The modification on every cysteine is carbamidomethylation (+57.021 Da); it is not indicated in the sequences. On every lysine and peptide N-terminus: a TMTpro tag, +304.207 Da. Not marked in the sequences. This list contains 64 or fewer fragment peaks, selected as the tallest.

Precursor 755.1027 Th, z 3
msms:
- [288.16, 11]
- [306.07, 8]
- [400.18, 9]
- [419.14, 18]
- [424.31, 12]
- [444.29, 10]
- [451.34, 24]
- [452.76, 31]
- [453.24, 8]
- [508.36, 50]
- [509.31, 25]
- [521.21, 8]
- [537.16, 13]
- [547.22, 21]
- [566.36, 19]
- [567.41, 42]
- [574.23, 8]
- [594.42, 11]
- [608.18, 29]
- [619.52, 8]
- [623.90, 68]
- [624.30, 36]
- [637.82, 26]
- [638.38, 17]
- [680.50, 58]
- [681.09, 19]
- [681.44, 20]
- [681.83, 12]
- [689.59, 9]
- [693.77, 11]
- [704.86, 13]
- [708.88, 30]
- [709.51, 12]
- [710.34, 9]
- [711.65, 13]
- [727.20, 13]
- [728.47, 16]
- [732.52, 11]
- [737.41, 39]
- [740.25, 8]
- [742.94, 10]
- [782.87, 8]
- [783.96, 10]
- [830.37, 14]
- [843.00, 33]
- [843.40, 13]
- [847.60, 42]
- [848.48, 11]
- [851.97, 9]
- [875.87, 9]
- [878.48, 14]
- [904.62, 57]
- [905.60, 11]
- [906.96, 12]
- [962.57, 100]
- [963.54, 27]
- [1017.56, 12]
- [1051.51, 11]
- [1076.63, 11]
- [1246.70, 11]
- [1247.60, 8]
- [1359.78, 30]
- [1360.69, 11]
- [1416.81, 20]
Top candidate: IEPGEVFGILGPNGAGK
Confidence: 0.99
Also possible: -
Calculated mass: 2262.2869 Da; Precursor error: -0.3 ppm; Matched intensity: 50%; Bond coverage: 9 of 16; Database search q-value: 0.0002; From protein: ABC-type xenobiotic transporter (KY5_1291, A0A291Q3M3); Protein positions: 32-48; Organism: Streptomyces formicae; Order taken from the database: I1-E2, P3-F7, P12-G14
Identified fragments: 451.34 [y(1)], 508.36 [y(2)], 847.60 [y(6)], 424.31 [y(6)^2], 904.62 [y(7)], 452.76 [y(7)^2], 1017.56 [y(8)], 594.42 [y(10)^2], 547.22 [b(2)], 1076.63 [b(7)], 567.41 [b(8)^2], 1246.70 [b(9)], 623.90 [b(9)^2], 1359.78 [b(10)], 680.50 [b(10)^2], 1416.81 [b(11)], 708.88 [b(11)^2], 843.00 [b(14)^2], 878.48 [b(15)^2], 906.96 [b(16)^2], 619.52 [y(4)-17], 732.52 [y(5)-18], 848.48 [y(6) M+1], 905.60 [y(7) M+1], 1247.60 [b(9) M+1], 1360.69 [b(10) M+1]

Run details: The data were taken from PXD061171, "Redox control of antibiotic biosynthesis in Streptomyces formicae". Organism(s): Streptomyces formicae. The sample: material: whole-cell biomass; medium: SFM agar; time: 5 days growth. The protease here was trypsin. For these measurements the instrument was Orbitrap Eclipse and fragmentation was done by CID. The fragment scans are low resolution (about ±0.5 m/z).